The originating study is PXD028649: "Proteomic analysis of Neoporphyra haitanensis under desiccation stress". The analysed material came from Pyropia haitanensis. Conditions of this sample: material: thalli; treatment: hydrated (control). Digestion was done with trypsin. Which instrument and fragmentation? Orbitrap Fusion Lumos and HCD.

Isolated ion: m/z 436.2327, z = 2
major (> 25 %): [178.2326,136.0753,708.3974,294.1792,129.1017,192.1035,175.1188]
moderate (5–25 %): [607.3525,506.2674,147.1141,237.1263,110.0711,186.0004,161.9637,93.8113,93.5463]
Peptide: YTELAFK, probability 95%
Formula: C42H62N8O12
Monoisotopic mass: 870.4487 Da
Mass error: +2.4 ppm
Matched intensity: 52%
Bonds covered: 4 of 6
Source protein: Uncharacterized protein (I4F81_000129, A0ACC3BIB0)
Measured neutral mass: 870.451 Da
Order not fixed by the main ion series: E3-A5
Peak annotations:
129.1017 → y1-H2O
136.0753 → imm Y
147.1141 → y1
237.1263 → a2
294.1792 → y2
607.3525 → y5
708.3974 → y6